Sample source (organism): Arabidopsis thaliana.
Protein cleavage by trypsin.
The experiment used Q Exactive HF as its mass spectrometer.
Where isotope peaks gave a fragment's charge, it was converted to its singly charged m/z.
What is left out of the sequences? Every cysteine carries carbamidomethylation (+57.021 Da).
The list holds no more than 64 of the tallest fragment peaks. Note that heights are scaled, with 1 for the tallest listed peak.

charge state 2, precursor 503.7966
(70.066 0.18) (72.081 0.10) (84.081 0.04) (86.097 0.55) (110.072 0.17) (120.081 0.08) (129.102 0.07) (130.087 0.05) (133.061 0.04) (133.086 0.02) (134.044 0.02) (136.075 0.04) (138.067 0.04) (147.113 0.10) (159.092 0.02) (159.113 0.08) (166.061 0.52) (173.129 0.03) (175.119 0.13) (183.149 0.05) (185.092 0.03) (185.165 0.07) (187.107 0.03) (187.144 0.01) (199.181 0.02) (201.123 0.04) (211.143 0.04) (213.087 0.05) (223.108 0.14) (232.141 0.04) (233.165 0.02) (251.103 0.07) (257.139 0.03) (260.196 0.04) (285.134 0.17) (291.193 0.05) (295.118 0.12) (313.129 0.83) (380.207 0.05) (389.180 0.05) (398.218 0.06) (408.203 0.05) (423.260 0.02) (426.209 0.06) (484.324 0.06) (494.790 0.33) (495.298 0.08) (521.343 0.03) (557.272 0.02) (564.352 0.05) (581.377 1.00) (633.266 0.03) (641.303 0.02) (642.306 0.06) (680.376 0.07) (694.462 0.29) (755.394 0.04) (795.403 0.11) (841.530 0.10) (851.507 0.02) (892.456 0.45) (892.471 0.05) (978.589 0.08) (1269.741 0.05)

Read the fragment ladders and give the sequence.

Converting the precursor at m/z 503.7966 (2+) to neutral mass gives 1005.579 Da.

y ions, from the C-terminus, starting at water plus a proton (19.018):
y1 175.119: +156.101 = R
y? 484.324: +309.205 = a gap that this step does not resolve
y? 581.377: +97.053 = P
y? 694.462: +113.085 = L/I
y? 841.530: +147.068 = F
Step from the last y ion to MH+: 165.06 = H with the terminal +27.99

In the b series, reading runs from the N-terminus and begins at a proton (1.007):
b1 166.061: +165.054 = H with the terminal +27.99
b2 313.129: +147.068 = F
b3 426.209: +113.080 = L/I

From these steps alone: [+27.9949]-HFLP{309.205}R. Leu and Ile weigh the same, so both are written L.

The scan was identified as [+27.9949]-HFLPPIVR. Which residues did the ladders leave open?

The gap of 309.205 is PIV, calculated 309.205.
Total: 1005.576 Da calculated, 1005.579 Da from the precursor.

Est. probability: 0.85
Labelled peaks:
mz,ion
581.377,y5
313.129,b2
86.097,L/I immonium
166.061,b1
494.790,p-H2O²⁺
694.462,y6
70.066,P immonium
110.072,H immonium
285.134,a2
175.119,y1
295.118,b2-H2O
841.530,y7
72.081,V immonium
120.081,F immonium
398.218,a3
484.324,y4
426.209,b3
408.203,b3-H2O
183.149,LP-CO internal
564.352,y5-NH3
291.193,y5²⁺
138.067,a1
211.143,LP internal